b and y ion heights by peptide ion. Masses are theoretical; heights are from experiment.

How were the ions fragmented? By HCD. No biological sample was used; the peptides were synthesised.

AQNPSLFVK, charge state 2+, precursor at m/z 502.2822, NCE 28
peak_mz 147.113; intensity 80; id y1
peak_mz 200.103; intensity 709; id b2
peak_mz 246.181; intensity 50; id y2
peak_mz 314.146; intensity 140; id b3
peak_mz 345.713; intensity 60; id y6^2
peak_mz 393.250; intensity 80; id y3
peak_mz 402.734; intensity 30; id y7^2
peak_mz 466.764; intensity 30; id y8^2
peak_mz 506.334; intensity 50; id y4
peak_mz 593.366; intensity 60; id y5
peak_mz 690.419; intensity 759; id y6
peak_mz 804.461; intensity 999; id y7

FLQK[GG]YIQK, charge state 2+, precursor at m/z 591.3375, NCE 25
peak_mz 147.113; intensity 290; id y1
peak_mz 261.160; intensity 450; id b2
peak_mz 275.171; intensity 220; id y2
peak_mz 388.255; intensity 140; id y3
peak_mz 389.218; intensity 170; id b3
peak_mz 461.261; intensity 559; id y6^2
peak_mz 517.803; intensity 390; id y7^2
peak_mz 551.319; intensity 320; id y4
peak_mz 631.356; intensity 130; id b4
peak_mz 793.457; intensity 579; id y5
peak_mz 907.504; intensity 220; id b6
peak_mz 921.515; intensity 999; id y6
peak_mz 1034.599; intensity 70; id y7
peak_mz 1035.562; intensity 220; id b7

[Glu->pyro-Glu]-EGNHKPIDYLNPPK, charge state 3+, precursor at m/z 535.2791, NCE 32
peak_mz 147.113; intensity 130; id y1
peak_mz 169.061; intensity 20; id b2
peak_mz 228.134; intensity 40; id y4^2
peak_mz 244.166; intensity 360; id y2
peak_mz 274.632; intensity 20; id b5^2
peak_mz 283.104; intensity 30; id b3
peak_mz 323.159; intensity 40; id b6^2
peak_mz 341.218; intensity 999; id y3
peak_mz 366.208; intensity 260; id y6^2
peak_mz 379.701; intensity 120; id b7^2
peak_mz 420.163; intensity 160; id b4
peak_mz 423.721; intensity 50; id y7^2
peak_mz 437.214; intensity 230; id b8^2
peak_mz 455.261; intensity 200; id y4
peak_mz 518.746; intensity 200; id b9^2
peak_mz 528.790; intensity 40; id y9^2
peak_mz 548.258; intensity 280; id b5
peak_mz 568.345; intensity 140; id y5
peak_mz 575.288; intensity 120; id b10^2
peak_mz 592.837; intensity 60; id y10^2
peak_mz 632.309; intensity 230; id b11^2
peak_mz 645.310; intensity 60; id b6
peak_mz 680.836; intensity 30; id b12^2
peak_mz 731.409; intensity 230; id y6
peak_mz 758.394; intensity 70; id b7
peak_mz 846.436; intensity 280; id y7
peak_mz 873.421; intensity 80; id b8
peak_mz 959.520; intensity 30; id y8
peak_mz 1036.485; intensity 60; id b9
peak_mz 1056.572; intensity 40; id y9
peak_mz 1149.569; intensity 30; id b10
peak_mz 1263.612; intensity 40; id b11

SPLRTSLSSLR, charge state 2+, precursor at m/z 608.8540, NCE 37
peak_mz 175.119; intensity 999; id y1
peak_mz 185.092; intensity 290; id b2
peak_mz 288.203; intensity 80; id y2
peak_mz 298.176; intensity 70; id b3
peak_mz 321.682; intensity 20; id b6^2
peak_mz 375.235; intensity 70; id y3
peak_mz 378.224; intensity 30; id b7^2
peak_mz 421.740; intensity 20; id b8^2
peak_mz 454.277; intensity 150; id b4
peak_mz 460.270; intensity 90; id y8^2
peak_mz 462.267; intensity 130; id y4
peak_mz 516.812; intensity 60; id y9^2
peak_mz 521.798; intensity 20; id b10^2
peak_mz 555.325; intensity 30; id b5
peak_mz 565.338; intensity 90; id y10^2
peak_mz 575.351; intensity 120; id y5
peak_mz 642.357; intensity 100; id b6
peak_mz 662.383; intensity 320; id y6
peak_mz 755.441; intensity 130; id b7
peak_mz 763.431; intensity 769; id y7
peak_mz 842.473; intensity 170; id b8
peak_mz 929.505; intensity 370; id b9
peak_mz 1042.589; intensity 150; id b10

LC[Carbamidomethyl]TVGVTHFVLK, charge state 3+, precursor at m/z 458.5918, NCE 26
peak_mz 147.113; intensity 200; id y1
peak_mz 260.197; intensity 150; id y2
peak_mz 274.122; intensity 450; id b2
peak_mz 322.200; intensity 70; id y5^2
peak_mz 359.265; intensity 60; id y3
peak_mz 372.724; intensity 120; id y6^2
peak_mz 375.170; intensity 50; id b3
peak_mz 422.258; intensity 110; id y7^2
peak_mz 434.721; intensity 20; id b8^2
peak_mz 450.769; intensity 599; id y8^2
peak_mz 500.303; intensity 410; id y9^2
peak_mz 506.334; intensity 160; id y4
peak_mz 508.255; intensity 30; id b9^2
peak_mz 531.260; intensity 30; id b5
peak_mz 550.827; intensity 789; id y10^2
peak_mz 557.789; intensity 20; id b10^2
peak_mz 614.331; intensity 20; id b11^2
peak_mz 630.328; intensity 20; id b6
peak_mz 630.842; intensity 819; id y11^2
peak_mz 643.393; intensity 180; id y5
peak_mz 744.440; intensity 420; id y6
peak_mz 843.509; intensity 80; id y7
peak_mz 900.530; intensity 999; id y8
peak_mz 999.599; intensity 180; id y9
peak_mz 1015.503; intensity 10; id b9
peak_mz 1100.646; intensity 20; id y10
peak_mz 1114.571; intensity 50; id b10

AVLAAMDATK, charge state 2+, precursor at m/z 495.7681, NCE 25
peak_mz 147.113; intensity 10; id y1
peak_mz 171.113; intensity 490; id b2
peak_mz 248.160; intensity 10; id y2
peak_mz 284.197; intensity 220; id b3
peak_mz 319.198; intensity 30; id y3
peak_mz 355.234; intensity 70; id b4
peak_mz 410.715; intensity 300; id y8^2
peak_mz 426.271; intensity 10; id b5
peak_mz 434.225; intensity 40; id y4
peak_mz 565.265; intensity 150; id y5
peak_mz 636.302; intensity 569; id y6
peak_mz 707.339; intensity 729; id y7
peak_mz 820.423; intensity 999; id y8

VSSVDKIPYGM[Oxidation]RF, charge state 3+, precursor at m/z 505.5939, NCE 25
peak_mz 166.086; intensity 150; id y1
peak_mz 187.108; intensity 360; id b2
peak_mz 274.140; intensity 10; id b3
peak_mz 393.684; intensity 300; id y6^2
peak_mz 450.226; intensity 10; id y7^2
peak_mz 488.235; intensity 40; id b5
peak_mz 514.273; intensity 50; id y8^2
peak_mz 526.244; intensity 100; id y4
peak_mz 571.787; intensity 220; id y9^2
peak_mz 616.330; intensity 40; id b6
peak_mz 621.321; intensity 140; id y10^2
peak_mz 664.837; intensity 959; id y11^2
peak_mz 689.308; intensity 70; id y5
peak_mz 708.353; intensity 999; id y12^2
peak_mz 729.414; intensity 90; id b7
peak_mz 786.360; intensity 490; id y6
peak_mz 899.444; intensity 50; id y7

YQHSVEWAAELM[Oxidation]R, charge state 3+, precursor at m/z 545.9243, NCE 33
peak_mz 175.119; intensity 160; id y1
peak_mz 218.123; intensity 20; id y3^2
peak_mz 292.129; intensity 40; id b2
peak_mz 318.163; intensity 70; id y5^2
peak_mz 322.154; intensity 130; id y2
peak_mz 353.681; intensity 20; id y6^2
peak_mz 372.669; intensity 40; id b6^2
peak_mz 429.188; intensity 170; id b3
peak_mz 435.238; intensity 450; id y3
peak_mz 446.721; intensity 10; id y7^2
peak_mz 465.709; intensity 120; id b7^2
peak_mz 516.220; intensity 130; id b4
peak_mz 536.746; intensity 20; id b9^2
peak_mz 564.281; intensity 579; id y4
peak_mz 615.289; intensity 110; id b5
peak_mz 635.318; intensity 999; id y5
peak_mz 706.355; intensity 390; id y6
peak_mz 744.331; intensity 450; id b6
peak_mz 892.435; intensity 70; id y7
peak_mz 930.410; intensity 120; id b7
peak_mz 1001.448; intensity 90; id b8
peak_mz 1072.485; intensity 20; id b9

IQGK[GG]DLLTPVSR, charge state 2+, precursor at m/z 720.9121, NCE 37
peak_mz 175.119; intensity 470; id y1
peak_mz 242.150; intensity 370; id b2
peak_mz 262.151; intensity 260; id y2
peak_mz 299.171; intensity 110; id b3
peak_mz 361.219; intensity 70; id y3
peak_mz 458.272; intensity 999; id y4
peak_mz 559.320; intensity 599; id y5
peak_mz 672.404; intensity 440; id y6
peak_mz 785.488; intensity 400; id y7
peak_mz 900.515; intensity 290; id y8
peak_mz 1199.674; intensity 120; id y10

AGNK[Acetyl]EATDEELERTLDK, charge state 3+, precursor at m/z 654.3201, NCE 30
peak_mz 129.066; intensity 140; id b2
peak_mz 147.113; intensity 200; id y1
peak_mz 243.109; intensity 100; id b3
peak_mz 262.140; intensity 160; id y2
peak_mz 316.690; intensity 20; id y5^2
peak_mz 375.224; intensity 40; id y3
peak_mz 413.214; intensity 250; id b4
peak_mz 437.753; intensity 60; id y7^2
peak_mz 476.271; intensity 30; id y4
peak_mz 502.275; intensity 30; id y8^2
peak_mz 542.257; intensity 80; id b5
peak_mz 566.796; intensity 180; id y9^2
peak_mz 613.294; intensity 30; id b6
peak_mz 624.309; intensity 120; id y10^2
peak_mz 632.373; intensity 80; id y5
peak_mz 674.833; intensity 370; id y11^2
peak_mz 710.352; intensity 999; id y12^2
peak_mz 761.415; intensity 80; id y6
peak_mz 774.873; intensity 989; id y13^2
peak_mz 859.926; intensity 420; id y14^2
peak_mz 874.499; intensity 90; id y7
peak_mz 916.947; intensity 80; id y15^2
peak_mz 945.458; intensity 60; id y16^2
peak_mz 1003.542; intensity 60; id y8
peak_mz 1132.584; intensity 40; id y9
peak_mz 1247.611; intensity 30; id y10
peak_mz 1348.659; intensity 20; id y11
peak_mz 1419.696; intensity 30; id y12

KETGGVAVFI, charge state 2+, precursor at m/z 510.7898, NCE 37
peak_mz 132.102; intensity 500; id y1
peak_mz 258.145; intensity 100; id b2
peak_mz 279.170; intensity 869; id y2
peak_mz 322.174; intensity 20; id b7^2
peak_mz 359.193; intensity 60; id b3
peak_mz 416.214; intensity 60; id b4
peak_mz 473.235; intensity 80; id b5
peak_mz 572.304; intensity 440; id b6
peak_mz 643.341; intensity 999; id b7
peak_mz 742.409; intensity 599; id b8
peak_mz 889.478; intensity 70; id b9

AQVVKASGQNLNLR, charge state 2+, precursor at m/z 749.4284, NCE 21
peak_mz 175.119; intensity 70; id y1
peak_mz 200.103; intensity 320; id b2
peak_mz 288.203; intensity 50; id y2
peak_mz 299.171; intensity 539; id b3
peak_mz 398.240; intensity 519; id b4
peak_mz 402.246; intensity 80; id y3
peak_mz 550.812; intensity 420; id y10^2
peak_mz 597.372; intensity 430; id b6
peak_mz 600.346; intensity 509; id y11^2
peak_mz 629.373; intensity 90; id y5
peak_mz 649.881; intensity 480; id y12^2
peak_mz 684.404; intensity 200; id b7
peak_mz 741.425; intensity 410; id b8
peak_mz 814.453; intensity 340; id y7
peak_mz 901.485; intensity 659; id y8
peak_mz 972.522; intensity 999; id y9
peak_mz 1100.617; intensity 599; id y10
peak_mz 1199.686; intensity 190; id y11
peak_mz 1298.754; intensity 80; id y12
peak_mz 1323.738; intensity 70; id b13

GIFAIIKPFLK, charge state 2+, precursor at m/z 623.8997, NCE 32
peak_mz 147.113; intensity 170; id y1
peak_mz 171.113; intensity 230; id b2
peak_mz 260.197; intensity 100; id y2
peak_mz 318.181; intensity 679; id b3
peak_mz 373.252; intensity 20; id y6^2
peak_mz 389.218; intensity 579; id b4
peak_mz 407.265; intensity 40; id y3
peak_mz 429.794; intensity 210; id y7^2
peak_mz 465.313; intensity 320; id y8^2
peak_mz 502.302; intensity 190; id b5
peak_mz 504.318; intensity 999; id y4
peak_mz 538.847; intensity 549; id y9^2
peak_mz 595.389; intensity 20; id y10^2
peak_mz 615.386; intensity 70; id b6
peak_mz 632.413; intensity 430; id y5
peak_mz 745.497; intensity 719; id y6
peak_mz 858.581; intensity 519; id y7
peak_mz 929.618; intensity 430; id y8
peak_mz 987.603; intensity 30; id b9
peak_mz 1076.687; intensity 250; id y9
peak_mz 1100.687; intensity 20; id b10